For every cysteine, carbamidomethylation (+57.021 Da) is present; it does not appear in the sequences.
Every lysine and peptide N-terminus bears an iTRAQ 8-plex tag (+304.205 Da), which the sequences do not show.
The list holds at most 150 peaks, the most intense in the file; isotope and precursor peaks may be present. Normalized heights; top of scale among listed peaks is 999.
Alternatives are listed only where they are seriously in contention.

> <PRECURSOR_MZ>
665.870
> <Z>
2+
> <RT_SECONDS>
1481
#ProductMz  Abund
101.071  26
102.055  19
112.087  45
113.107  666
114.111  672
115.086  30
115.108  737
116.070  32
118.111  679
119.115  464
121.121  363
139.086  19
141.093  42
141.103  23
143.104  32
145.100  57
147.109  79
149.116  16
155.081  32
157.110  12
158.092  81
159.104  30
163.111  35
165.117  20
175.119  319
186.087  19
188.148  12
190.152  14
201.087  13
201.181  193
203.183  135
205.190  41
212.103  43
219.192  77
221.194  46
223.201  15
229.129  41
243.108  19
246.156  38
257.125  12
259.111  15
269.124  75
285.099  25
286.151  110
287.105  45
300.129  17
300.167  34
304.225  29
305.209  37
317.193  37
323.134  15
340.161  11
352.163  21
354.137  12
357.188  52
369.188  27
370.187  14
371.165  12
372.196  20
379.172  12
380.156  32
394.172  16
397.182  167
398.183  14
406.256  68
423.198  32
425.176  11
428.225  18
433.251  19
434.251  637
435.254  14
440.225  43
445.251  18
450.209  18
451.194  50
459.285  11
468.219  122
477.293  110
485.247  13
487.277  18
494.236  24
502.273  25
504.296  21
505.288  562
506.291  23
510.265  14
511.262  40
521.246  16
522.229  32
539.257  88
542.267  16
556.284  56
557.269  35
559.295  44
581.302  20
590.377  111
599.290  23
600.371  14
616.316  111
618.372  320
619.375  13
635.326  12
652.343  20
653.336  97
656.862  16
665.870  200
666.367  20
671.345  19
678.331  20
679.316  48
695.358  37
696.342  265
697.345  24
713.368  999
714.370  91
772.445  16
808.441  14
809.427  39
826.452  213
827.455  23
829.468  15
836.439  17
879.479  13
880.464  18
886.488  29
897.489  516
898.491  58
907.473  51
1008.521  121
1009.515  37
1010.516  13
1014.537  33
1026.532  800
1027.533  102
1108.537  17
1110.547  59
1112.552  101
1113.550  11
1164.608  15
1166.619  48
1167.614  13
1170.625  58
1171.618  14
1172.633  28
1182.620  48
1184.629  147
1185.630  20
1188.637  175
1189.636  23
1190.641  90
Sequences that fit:
1. EALPGGGQAAR (prob. 99%)
Mods: only the fixed ones | Matched intensity: 69% | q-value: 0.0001 | From protein: Putative protein-lysine deacylase ABHD14B (ABHD14B, A0A452FQK4) | Taxon: Capra hircus | Measured neutral mass: 1329.725 Da | Order taken from the database: none
Explained peaks: 175.119 is y1; 246.156 is y2; 317.193 is y3; 445.251 is y4; 502.273 is y5; 559.295 is y6; 616.316 is y7; 713.368 is y8; 357.188 is y8++; 826.452 is y9; 897.489 is y10; 434.251 is b1; 505.288 is b2; 618.372 is b3; 772.445 is b5; 829.468 is b6; 886.488 is b7; 158.092 is y1-NH3; 229.129 is y2-NH3; 300.167 is y3-NH3; 428.225 is y4-NH3; 485.247 is y5-NH3; 542.267 is y6-NH3; 599.290 is y7-NH3; 696.342 is y8-NH3; 809.427 is y9-NH3; 880.464 is y10-NH3; 487.277 is b2-H2O; 600.371 is b3-H2O; 406.256 is a1; 477.293 is a2; 590.377 is a3; 656.862 is precursor-H2O++; 665.870 is precursor++; 155.081 is internal-PG; 186.087 is internal-GQ; 212.103 is internal-PGG; 243.108 is internal-GGQ; 257.125 is internal-GQA; 269.124 is internal-PGGG; 300.129 is internal-GGGQ; 397.182 is internal-PGGGQ; 468.219 is internal-PGGGQA; 101.071 is immonium Q; 102.055 is immonium E; 112.087 is immonium R-NH3; 113.107 is reporter ion; 114.111 is reporter ion; 115.108 is reporter ion; 118.111 is reporter ion; 119.115 is reporter ion; 121.121 is reporter ion; 398.183 is internal-PGGGQ 13C; 435.254 is b1 13C; 506.291 is b2 13C; 619.375 is b3 13C; 666.367 is precursor++ 13C; 697.345 is y8-NH3 13C; 714.370 is y8 13C; 827.455 is y9 13C; 898.491 is y10 13C

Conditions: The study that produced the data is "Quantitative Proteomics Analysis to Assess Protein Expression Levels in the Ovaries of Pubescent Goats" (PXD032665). The sample is from Capra hircus. Proteins were cut into peptides with trypsin. Data acquired on Q Exactive HF.